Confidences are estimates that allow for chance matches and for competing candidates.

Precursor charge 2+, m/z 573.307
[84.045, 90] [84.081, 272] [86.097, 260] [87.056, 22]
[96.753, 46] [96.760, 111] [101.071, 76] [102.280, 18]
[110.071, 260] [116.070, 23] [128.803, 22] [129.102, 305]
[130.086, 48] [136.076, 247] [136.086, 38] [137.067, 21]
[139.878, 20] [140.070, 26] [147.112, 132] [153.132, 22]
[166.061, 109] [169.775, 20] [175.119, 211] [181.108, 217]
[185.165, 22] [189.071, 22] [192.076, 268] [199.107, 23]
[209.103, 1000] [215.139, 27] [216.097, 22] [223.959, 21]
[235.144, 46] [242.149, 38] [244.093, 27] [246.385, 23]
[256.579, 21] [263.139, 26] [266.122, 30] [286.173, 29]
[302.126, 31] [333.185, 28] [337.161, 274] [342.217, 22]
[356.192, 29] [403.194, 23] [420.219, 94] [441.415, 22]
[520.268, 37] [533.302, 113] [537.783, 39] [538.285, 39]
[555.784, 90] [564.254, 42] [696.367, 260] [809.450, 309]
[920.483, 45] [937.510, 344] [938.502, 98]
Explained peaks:
175.119  y1
333.185  y3
420.219  y4
533.302  y5
696.367  y6
809.450  y7
937.510  y8
537.783  y9 2+
209.103  b2
337.161  b3
403.194  y4-NH3
920.483  y8-NH3
181.108  a2
242.149  internal QL
266.122  internal HQ
84.045  immonium Q-NH3
86.097  immonium L/I
101.071  immonium Q
110.071  immonium H
136.076  immonium Y
538.285  y9 2+ 13C
First choice: AHQLYLSSAR, 99%
Modified residues: none; Bond coverage: 8 of 9

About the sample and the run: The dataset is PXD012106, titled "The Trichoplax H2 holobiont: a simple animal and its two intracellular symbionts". Taxonomy: Trichoplax sp. H2. Conditions of this sample: material: whole animals. Peptides were generated by digestion with trypsin. Measured on Q Exactive (HCD).